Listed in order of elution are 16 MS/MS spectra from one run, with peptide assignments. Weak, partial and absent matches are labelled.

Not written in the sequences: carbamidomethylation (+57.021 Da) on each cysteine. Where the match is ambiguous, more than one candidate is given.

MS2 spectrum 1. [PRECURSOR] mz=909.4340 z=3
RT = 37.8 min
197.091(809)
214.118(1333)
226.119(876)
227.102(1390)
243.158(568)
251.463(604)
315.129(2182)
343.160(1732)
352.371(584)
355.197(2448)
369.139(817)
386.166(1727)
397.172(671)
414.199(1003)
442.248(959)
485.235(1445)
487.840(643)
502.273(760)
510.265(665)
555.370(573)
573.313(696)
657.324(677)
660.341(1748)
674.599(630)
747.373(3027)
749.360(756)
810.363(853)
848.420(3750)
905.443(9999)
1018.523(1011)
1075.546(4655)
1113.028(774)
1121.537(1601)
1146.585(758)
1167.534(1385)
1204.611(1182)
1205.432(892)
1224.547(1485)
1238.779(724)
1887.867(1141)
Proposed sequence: VNEAAPEKPQDDTGAGAGLGTSSANVNR, probability 0.99
Theoretical neutral mass: 2725.2903 Da; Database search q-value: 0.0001; Order not fixed by the main ion series: V1-N2, P6-K8, P9-G16, N25-R28
Fragment ions:
197.091(809) b2-NH3
214.118(1333) b2
226.119(876) int. PQ
227.102(1390) int. PE
243.158(568) ?
251.463(604) ?
315.129(2182) int. NEA
343.160(1732) b3
352.371(584) ?
355.197(2448) int. PEK
369.139(817) ?
386.166(1727) int. NEAA
397.172(671) b4-NH3
414.199(1003) b4
442.248(959) ?
485.235(1445) b5
487.840(643) ?
502.273(760) y4
510.265(665) ?
555.370(573) ?
573.313(696) y5
657.324(677) ?
660.341(1748) y6
674.599(630) ?
747.373(3027) y7
749.360(756) ?
810.363(853) ?
848.420(3750) y8
905.443(9999) y9
1018.523(1011) y10
1075.546(4655) y11
1113.028(774) b24^2+
1121.537(1601) y23^2+
1146.585(758) y12
1167.534(1385) ?
1204.611(1182) ?
1205.432(892) ?
1224.547(1485) ?
1238.779(724) ?
1887.867(1141) y20

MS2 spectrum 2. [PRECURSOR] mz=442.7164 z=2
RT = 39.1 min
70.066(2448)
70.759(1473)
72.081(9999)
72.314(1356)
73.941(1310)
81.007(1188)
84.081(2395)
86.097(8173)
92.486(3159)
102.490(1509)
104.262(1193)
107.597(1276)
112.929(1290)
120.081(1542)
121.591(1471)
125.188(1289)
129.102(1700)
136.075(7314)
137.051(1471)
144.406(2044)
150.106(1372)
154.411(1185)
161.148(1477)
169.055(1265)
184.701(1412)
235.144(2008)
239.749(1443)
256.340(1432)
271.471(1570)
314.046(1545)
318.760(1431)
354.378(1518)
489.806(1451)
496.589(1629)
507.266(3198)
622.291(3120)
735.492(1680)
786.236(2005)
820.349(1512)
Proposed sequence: VYDFNAR, probability 0.90
Theoretical neutral mass: 883.4188 Da; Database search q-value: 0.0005; Order not fixed by the main ion series: V1-Y2, F4-R7
Fragment ions:
70.066(2448) ?
70.759(1473) ?
72.081(9999) imm. V
72.314(1356) ?
73.941(1310) ?
81.007(1188) ?
84.081(2395) ?
86.097(8173) ?
92.486(3159) ?
102.490(1509) ?
104.262(1193) ?
107.597(1276) ?
112.929(1290) ?
120.081(1542) imm. F
121.591(1471) ?
125.188(1289) ?
129.102(1700) ?
136.075(7314) imm. Y
137.051(1471) ?
144.406(2044) ?
150.106(1372) ?
154.411(1185) ?
161.148(1477) ?
169.055(1265) ?
184.701(1412) ?
235.144(2008) a2
239.749(1443) ?
256.340(1432) ?
271.471(1570) ?
314.046(1545) ?
318.760(1431) ?
354.378(1518) ?
489.806(1451) ?
496.589(1629) ?
507.266(3198) y4
622.291(3120) y5
735.492(1680) ?
786.236(2005) ?
820.349(1512) ?

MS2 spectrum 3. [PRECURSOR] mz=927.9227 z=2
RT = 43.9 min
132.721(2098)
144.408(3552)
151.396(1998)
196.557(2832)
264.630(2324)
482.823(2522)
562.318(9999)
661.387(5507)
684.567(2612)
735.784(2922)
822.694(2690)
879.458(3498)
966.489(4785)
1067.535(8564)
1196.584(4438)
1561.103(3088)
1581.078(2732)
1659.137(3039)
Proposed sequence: LNDNDSETSSMVGGTVTK, probability 0.90
Theoretical neutral mass: 1853.8313 Da; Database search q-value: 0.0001; Order not fixed by the main ion series: L1-S6, S10-M11, G13-K18
Fragment ions:
132.721(2098) ?
144.408(3552) ?
151.396(1998) ?
196.557(2832) ?
264.630(2324) ?
482.823(2522) ?
562.318(9999) y6
661.387(5507) y7
684.567(2612) ?
735.784(2922) ?
822.694(2690) ?
879.458(3498) y9
966.489(4785) y10
1067.535(8564) y11
1196.584(4438) y12
1561.103(3088) ?
1581.078(2732) ?
1659.137(3039) ?

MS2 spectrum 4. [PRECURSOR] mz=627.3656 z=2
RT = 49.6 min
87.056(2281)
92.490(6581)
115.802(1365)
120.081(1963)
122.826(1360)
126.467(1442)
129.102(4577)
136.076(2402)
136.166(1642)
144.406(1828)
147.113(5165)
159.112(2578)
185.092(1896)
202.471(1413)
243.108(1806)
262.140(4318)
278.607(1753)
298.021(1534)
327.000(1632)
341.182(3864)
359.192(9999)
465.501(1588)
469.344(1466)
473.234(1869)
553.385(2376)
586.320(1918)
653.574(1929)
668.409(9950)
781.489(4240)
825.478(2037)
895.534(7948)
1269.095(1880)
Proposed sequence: RIIAVDINPDK, probability 0.99
Theoretical neutral mass: 1252.7139 Da; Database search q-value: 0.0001; Order not fixed by the main ion series: R1-V5
Fragment ions:
87.056(2281) imm. N
92.490(6581) ?
115.802(1365) ?
120.081(1963) ?
122.826(1360) ?
126.467(1442) ?
129.102(4577) y1-H2O
136.076(2402) ?
136.166(1642) ?
144.406(1828) ?
147.113(5165) y1
159.112(2578) ?
185.092(1896) ?
202.471(1413) ?
243.108(1806) ?
262.140(4318) y2
278.607(1753) ?
298.021(1534) ?
327.000(1632) ?
341.182(3864) y3-H2O
359.192(9999) y3
465.501(1588) ?
469.344(1466) ?
473.234(1869) y4
553.385(2376) b5
586.320(1918) y5
653.574(1929) ?
668.409(9950) b6
781.489(4240) b7
825.478(2037) ?
895.534(7948) b8
1269.095(1880) ?

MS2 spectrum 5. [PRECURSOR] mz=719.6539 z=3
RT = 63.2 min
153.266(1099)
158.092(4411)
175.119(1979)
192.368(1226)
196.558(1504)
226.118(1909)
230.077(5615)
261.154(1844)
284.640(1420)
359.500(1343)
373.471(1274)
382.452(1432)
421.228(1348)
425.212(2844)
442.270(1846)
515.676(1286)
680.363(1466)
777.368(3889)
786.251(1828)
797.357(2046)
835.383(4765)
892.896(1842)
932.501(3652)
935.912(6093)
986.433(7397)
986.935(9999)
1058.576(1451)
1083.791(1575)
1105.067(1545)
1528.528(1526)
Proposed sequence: NATSDDTQEREIAWDSYR, probability 0.90
Theoretical neutral mass: 2155.9407 Da; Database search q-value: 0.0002; Order not fixed by the main ion series: N1-A2, S4-D6, T7-I12, A13-D15, S16-Y17
Fragment ions:
153.266(1099) ?
158.092(4411) a2
175.119(1979) y1
192.368(1226) ?
196.558(1504) ?
226.118(1909) ?
230.077(5615) ?
261.154(1844) ?
284.640(1420) ?
359.500(1343) ?
373.471(1274) ?
382.452(1432) ?
421.228(1348) ?
425.212(2844) y3
442.270(1846) ?
515.676(1286) ?
680.363(1466) ?
777.368(3889) y12^2+
786.251(1828) ?
797.357(2046) y6
835.383(4765) ?
892.896(1842) ?
932.501(3652) ?
935.912(6093) y15^2+
986.433(7397) y16^2+
986.935(9999) y16^2+ isotope
1058.576(1451) ?
1083.791(1575) ?
1105.067(1545) ?
1528.528(1526) ?

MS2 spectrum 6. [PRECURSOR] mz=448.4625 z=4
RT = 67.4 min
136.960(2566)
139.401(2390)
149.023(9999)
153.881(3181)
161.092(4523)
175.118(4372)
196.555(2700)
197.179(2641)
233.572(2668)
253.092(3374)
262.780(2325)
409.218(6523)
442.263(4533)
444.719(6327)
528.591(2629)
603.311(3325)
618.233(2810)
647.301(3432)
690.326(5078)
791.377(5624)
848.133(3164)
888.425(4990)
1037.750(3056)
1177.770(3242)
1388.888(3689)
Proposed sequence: TSAFDHMLPTGSHFSR, probability 0.90
Theoretical neutral mass: 1789.8206 Da; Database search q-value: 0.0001; Order not fixed by the main ion series: T1-L8, G11-H13, F14-S15
Fragment ions:
136.960(2566) ?
139.401(2390) ?
149.023(9999) ?
153.881(3181) ?
161.092(4523) a2
175.118(4372) y1
196.555(2700) ?
197.179(2641) ?
233.572(2668) ?
253.092(3374) ?
262.780(2325) ?
409.218(6523) y3
442.263(4533) ?
444.719(6327) y8^2+
528.591(2629) ?
603.311(3325) ?
618.233(2810) ?
647.301(3432) ?
690.326(5078) y6
791.377(5624) y7
848.133(3164) ?
888.425(4990) y8
1037.750(3056) ?
1177.770(3242) ?
1388.888(3689) ?

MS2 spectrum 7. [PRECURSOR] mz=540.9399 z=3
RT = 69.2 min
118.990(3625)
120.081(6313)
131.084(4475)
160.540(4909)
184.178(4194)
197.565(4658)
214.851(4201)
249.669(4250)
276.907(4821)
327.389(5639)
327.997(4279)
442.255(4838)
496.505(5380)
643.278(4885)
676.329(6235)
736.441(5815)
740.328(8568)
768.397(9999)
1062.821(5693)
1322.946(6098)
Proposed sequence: IEGRPGASLPSM(+15.99)DFK, probability 0.60; alternatively something else, probability 0.40
Fragment ions:
118.990(3625) ?
120.081(6313) imm. F
131.084(4475) ?
160.540(4909) ?
184.178(4194) ?
197.565(4658) ?
214.851(4201) ?
249.669(4250) ?
276.907(4821) ?
327.389(5639) ?
327.997(4279) ?
442.255(4838) ?
496.505(5380) ?
643.278(4885) y5
676.329(6235) y6-CH4SO
736.441(5815) ?
740.328(8568) y6
768.397(9999) b8
1062.821(5693) ?
1322.946(6098) ?

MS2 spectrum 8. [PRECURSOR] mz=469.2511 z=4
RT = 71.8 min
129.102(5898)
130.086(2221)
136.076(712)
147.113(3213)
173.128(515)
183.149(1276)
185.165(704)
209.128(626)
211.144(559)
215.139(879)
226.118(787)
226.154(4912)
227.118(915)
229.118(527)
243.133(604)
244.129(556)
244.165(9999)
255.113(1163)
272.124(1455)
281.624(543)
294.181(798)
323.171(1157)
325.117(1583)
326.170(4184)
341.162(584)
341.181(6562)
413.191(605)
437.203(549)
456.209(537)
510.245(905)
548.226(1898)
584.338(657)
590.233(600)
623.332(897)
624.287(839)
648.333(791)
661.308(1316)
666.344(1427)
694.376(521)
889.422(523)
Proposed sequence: NPFQHIVEPLDPKDPK, probability 0.90
Theoretical neutral mass: 1872.9734 Da; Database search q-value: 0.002; Order not fixed by the main ion series: N1-Q4, I6-D11, P12-D14
Fragment ions:
129.102(5898) y1-H2O
130.086(2221) y1-NH3
136.076(712) ?
147.113(3213) y1
173.128(515) ?
183.149(1276) ?
185.165(704) ?
209.128(626) ?
211.144(559) ?
215.139(879) ?
226.118(787) ?
226.154(4912) y2-H2O
227.118(915) ?
229.118(527) ?
243.133(604) ?
244.129(556) ?
244.165(9999) y2
255.113(1163) ?
272.124(1455) ?
281.624(543) ?
294.181(798) ?
323.171(1157) ?
325.117(1583) ?
326.170(4184) int. VEP
341.162(584) b3-H2O
341.181(6562) y3-H2O
413.191(605) int. FQH
437.203(549) ?
456.209(537) int. DPKD
510.245(905) int. PFQH
548.226(1898) ?
584.338(657) y5
590.233(600) ?
623.332(897) int. PFQHI
624.287(839) b5
648.333(791) ?
661.308(1316) ?
666.344(1427) int. PLDPKD
694.376(521) y12^2+
889.422(523) ?

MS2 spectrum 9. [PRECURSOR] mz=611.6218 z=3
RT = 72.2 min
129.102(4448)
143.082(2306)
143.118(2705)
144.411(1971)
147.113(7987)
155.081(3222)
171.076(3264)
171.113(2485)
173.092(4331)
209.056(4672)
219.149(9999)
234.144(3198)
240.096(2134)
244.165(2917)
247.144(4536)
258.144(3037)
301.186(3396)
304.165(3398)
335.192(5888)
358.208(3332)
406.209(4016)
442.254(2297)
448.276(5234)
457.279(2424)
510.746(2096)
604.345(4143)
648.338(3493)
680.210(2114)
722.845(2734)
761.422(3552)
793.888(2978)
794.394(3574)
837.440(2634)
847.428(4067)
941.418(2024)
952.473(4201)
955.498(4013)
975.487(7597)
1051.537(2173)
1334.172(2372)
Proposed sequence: EATSTQEMGHLLEMQK, probability 0.90
Theoretical neutral mass: 1831.8444 Da; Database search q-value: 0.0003; Order not fixed by the main ion series: E1-S4, T5-M8, G9-H10, L12-E13, M14-Q15
Fragment ions:
129.102(4448) y1-H2O
143.082(2306) ?
143.118(2705) ?
144.411(1971) ?
147.113(7987) y1
155.081(3222) ?
171.076(3264) ?
171.113(2485) ?
173.092(4331) a2
209.056(4672) ?
219.149(9999) ?
234.144(3198) ?
240.096(2134) ?
244.165(2917) ?
247.144(4536) ?
258.144(3037) y2-NH3
301.186(3396) ?
304.165(3398) ?
335.192(5888) ?
358.208(3332) ?
406.209(4016) y3
442.254(2297) ?
448.276(5234) ?
457.279(2424) ?
510.746(2096) ?
604.345(4143) ?
648.338(3493) y5
680.210(2114) ?
722.845(2734) y12^2+
761.422(3552) y6
793.888(2978) ?
794.394(3574) ?
837.440(2634) ?
847.428(4067) ?
941.418(2024) ?
952.473(4201) ?
955.498(4013) y8
975.487(7597) ?
1051.537(2173) ?
1334.172(2372) ?
Probable second peptide in the scan: VFGANEFVNPK, charge 2, m/z 611.32; its peaks: 244.165 = y2; 247.144 = b2; 304.165 = b3; 358.208 = y3; 457.279 = y4; 604.345 = y5; 847.428 = y7; 975.487 = y9

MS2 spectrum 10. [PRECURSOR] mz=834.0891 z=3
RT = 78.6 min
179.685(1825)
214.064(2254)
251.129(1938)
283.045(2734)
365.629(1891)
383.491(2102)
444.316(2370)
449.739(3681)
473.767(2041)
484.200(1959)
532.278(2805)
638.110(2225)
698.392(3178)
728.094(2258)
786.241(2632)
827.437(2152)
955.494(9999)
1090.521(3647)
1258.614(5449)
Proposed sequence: RAAVASAAEAGISSPAADESEDALLK, probability 0.90
Theoretical neutral mass: 2499.2453 Da; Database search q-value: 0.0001; Order not fixed by the main ion series: R1-A8, I12-S14, P15-A16, A17-D22, A23-K26
Fragment ions:
179.685(1825) ?
214.064(2254) ?
251.129(1938) ?
283.045(2734) ?
365.629(1891) ?
383.491(2102) ?
444.316(2370) y4
449.739(3681) b10^2+
473.767(2041) ?
484.200(1959) int. PAADE
532.278(2805) ?
638.110(2225) ?
698.392(3178) b8
728.094(2258) ?
786.241(2632) ?
827.437(2152) b9
955.494(9999) b11
1090.521(3647) y10
1258.614(5449) y12

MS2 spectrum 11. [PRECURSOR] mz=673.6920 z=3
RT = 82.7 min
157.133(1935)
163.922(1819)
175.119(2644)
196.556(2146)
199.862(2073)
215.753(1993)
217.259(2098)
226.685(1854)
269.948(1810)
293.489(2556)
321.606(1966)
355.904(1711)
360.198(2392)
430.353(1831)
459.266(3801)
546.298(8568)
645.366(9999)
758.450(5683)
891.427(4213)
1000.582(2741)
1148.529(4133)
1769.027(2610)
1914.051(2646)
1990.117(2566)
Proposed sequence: AGEPVNHSVGAELLVSVGQR, probability 0.90
Theoretical neutral mass: 2018.0545 Da; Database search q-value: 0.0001; Order not fixed by the main ion series: A1-V9, G10-A11, G18-Q19
Fragment ions:
157.133(1935) ?
163.922(1819) ?
175.119(2644) y1
196.556(2146) ?
199.862(2073) ?
215.753(1993) ?
217.259(2098) ?
226.685(1854) ?
269.948(1810) ?
293.489(2556) ?
321.606(1966) ?
355.904(1711) ?
360.198(2392) y3
430.353(1831) ?
459.266(3801) y4
546.298(8568) y5
645.366(9999) y6
758.450(5683) y7
891.427(4213) b9
1000.582(2741) y9
1148.529(4133) b12
1769.027(2610) ?
1914.051(2646) ?
1990.117(2566) ?

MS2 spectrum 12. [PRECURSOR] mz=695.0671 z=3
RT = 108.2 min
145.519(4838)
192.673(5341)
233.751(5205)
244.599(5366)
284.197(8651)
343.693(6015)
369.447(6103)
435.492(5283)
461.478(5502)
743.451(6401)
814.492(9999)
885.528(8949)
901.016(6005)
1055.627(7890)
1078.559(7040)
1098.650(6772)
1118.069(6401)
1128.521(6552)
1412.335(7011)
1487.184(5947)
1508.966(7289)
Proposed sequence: VAIVTASTDGIGLAAAQALGKR, probability 0.60; alternatively something else, probability 0.40
Fragment ions:
145.519(4838) ?
192.673(5341) ?
233.751(5205) ?
244.599(5366) ?
284.197(8651) b3
343.693(6015) ?
369.447(6103) ?
435.492(5283) ?
461.478(5502) ?
743.451(6401) y7
814.492(9999) y8
885.528(8949) y9
901.016(6005) ?
1055.627(7890) y11
1078.559(7040) ?
1098.650(6772) ?
1118.069(6401) ?
1128.521(6552) ?
1412.335(7011) ?
1487.184(5947) ?
1508.966(7289) ?

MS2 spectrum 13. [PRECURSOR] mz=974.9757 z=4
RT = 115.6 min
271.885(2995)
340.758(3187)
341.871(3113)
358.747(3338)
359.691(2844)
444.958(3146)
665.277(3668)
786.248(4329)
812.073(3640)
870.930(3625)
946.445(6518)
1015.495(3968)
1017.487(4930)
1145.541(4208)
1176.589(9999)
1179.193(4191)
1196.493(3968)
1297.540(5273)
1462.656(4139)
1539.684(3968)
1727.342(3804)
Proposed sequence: VASELESEGLMAEEAPAVQAQQQELLGAAPGKDEADSK, probability 0.60; alternatively something else, probability 0.40
Fragment ions:
271.885(2995) ?
340.758(3187) ?
341.871(3113) ?
358.747(3338) ?
359.691(2844) ?
444.958(3146) ?
665.277(3668) ?
786.248(4329) ?
812.073(3640) ?
870.930(3625) ?
946.445(6518) y9
1015.495(3968) b10
1017.487(4930) y10
1145.541(4208) y12
1176.589(9999) ?
1179.193(4191) ?
1196.493(3968) ?
1297.540(5273) ?
1462.656(4139) ?
1539.684(3968) ?
1727.342(3804) ?

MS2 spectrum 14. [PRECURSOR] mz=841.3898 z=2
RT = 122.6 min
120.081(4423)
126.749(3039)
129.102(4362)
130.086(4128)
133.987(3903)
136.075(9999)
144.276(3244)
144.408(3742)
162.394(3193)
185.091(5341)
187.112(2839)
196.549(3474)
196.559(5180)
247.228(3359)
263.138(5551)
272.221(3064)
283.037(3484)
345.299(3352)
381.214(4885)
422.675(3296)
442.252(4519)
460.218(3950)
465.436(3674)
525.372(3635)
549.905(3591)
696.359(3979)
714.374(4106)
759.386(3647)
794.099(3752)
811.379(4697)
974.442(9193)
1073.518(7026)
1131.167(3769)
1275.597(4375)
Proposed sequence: TTGFAMVYDSLDYAK, probability 0.90
Theoretical neutral mass: 1680.7705 Da; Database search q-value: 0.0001; Order not fixed by the main ion series: T1-F4, A5-M6, S10-D12, Y13-K15
Fragment ions:
120.081(4423) imm. F
126.749(3039) ?
129.102(4362) y1-H2O
130.086(4128) y1-NH3
133.987(3903) ?
136.075(9999) imm. Y
144.276(3244) ?
144.408(3742) ?
162.394(3193) ?
185.091(5341) b2-H2O
187.112(2839) ?
196.549(3474) ?
196.559(5180) ?
247.228(3359) ?
263.138(5551) int. VY
272.221(3064) ?
283.037(3484) ?
345.299(3352) ?
381.214(4885) y3
422.675(3296) ?
442.252(4519) ?
460.218(3950) b5-H2O
465.436(3674) ?
525.372(3635) ?
549.905(3591) ?
696.359(3979) y6
714.374(4106) ?
759.386(3647) ?
794.099(3752) ?
811.379(4697) y7
974.442(9193) y8
1073.518(7026) y9
1131.167(3769) ?
1275.597(4375) y11

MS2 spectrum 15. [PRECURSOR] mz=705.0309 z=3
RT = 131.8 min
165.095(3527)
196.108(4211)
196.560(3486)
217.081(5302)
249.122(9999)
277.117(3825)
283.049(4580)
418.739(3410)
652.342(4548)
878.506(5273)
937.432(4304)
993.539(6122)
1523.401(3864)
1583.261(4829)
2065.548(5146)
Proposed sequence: EFISELNSTVDLIEYGRK, probability 0.60; alternatively something else, probability 0.40
Fragment ions:
165.095(3527) ?
196.108(4211) ?
196.560(3486) ?
217.081(5302) int. SE
249.122(9999) a2
277.117(3825) b2
283.049(4580) ?
418.739(3410) ?
652.342(4548) y5
878.506(5273) y7
937.432(4304) ?
993.539(6122) y8
1523.401(3864) ?
1583.261(4829) ?
2065.548(5146) ?

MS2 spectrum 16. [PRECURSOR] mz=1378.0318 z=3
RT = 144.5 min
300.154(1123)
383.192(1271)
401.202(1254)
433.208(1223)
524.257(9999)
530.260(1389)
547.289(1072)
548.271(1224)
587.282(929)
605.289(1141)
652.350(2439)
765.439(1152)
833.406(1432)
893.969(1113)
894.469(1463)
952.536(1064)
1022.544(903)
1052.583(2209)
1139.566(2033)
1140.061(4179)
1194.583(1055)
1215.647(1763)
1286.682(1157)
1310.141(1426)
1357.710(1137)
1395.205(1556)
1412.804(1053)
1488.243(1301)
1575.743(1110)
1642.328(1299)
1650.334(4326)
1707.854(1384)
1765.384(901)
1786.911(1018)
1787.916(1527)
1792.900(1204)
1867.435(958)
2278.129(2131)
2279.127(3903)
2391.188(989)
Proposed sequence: ALDTFGLDPNLWGINVQPYSGSPANFAAYTSVLKPHDR, probability 0.90
Theoretical neutral mass: 4131.0490 Da; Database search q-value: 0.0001; Order not fixed by the main ion series: A1-D3, P9-L11, G13-I14, N15-Q17, P18-S22, P23-F26, T30-V32, P35-R38
Fragment ions:
300.154(1123) b3
383.192(1271) b4-H2O
401.202(1254) b4
433.208(1223) int. FGLD
524.257(9999) y4
530.260(1389) b5-H2O
547.289(1072) ?
548.271(1224) b5
587.282(929) b6-H2O
605.289(1141) b6
652.350(2439) y5
765.439(1152) y6
833.406(1432) b8
893.969(1113) y16^2+
894.469(1463) y16^2+ isotope
952.536(1064) ?
1022.544(903) ?
1052.583(2209) y9
1139.566(2033) y21^2+
1140.061(4179) y21^2+ isotope
1194.583(1055) y22-H2O^2+
1215.647(1763) y10
1286.682(1157) y11
1310.141(1426) y24^2+
1357.710(1137) y12
1395.205(1556) y26^2+
1412.804(1053) ?
1488.243(1301) y27^2+
1575.743(1110) ?
1642.328(1299) ?
1650.334(4326) y30^2+
1707.854(1384) y31^2+
1765.384(901) ?
1786.911(1018) y16
1787.916(1527) y16 isotope
1792.900(1204) y33^2+
1867.435(958) ?
2278.129(2131) y21
2279.127(3903) y21 isotope
2391.188(989) ?

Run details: Sample source (organism): Sparus aurata. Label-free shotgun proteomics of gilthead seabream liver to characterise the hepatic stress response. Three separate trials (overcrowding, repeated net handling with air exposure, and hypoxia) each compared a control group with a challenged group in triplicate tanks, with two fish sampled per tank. Sample conditions: material: liver; trial: overcrowding; time: 54 days. The proteins had been digested by trypsin. These spectra were measured on Q Exactive.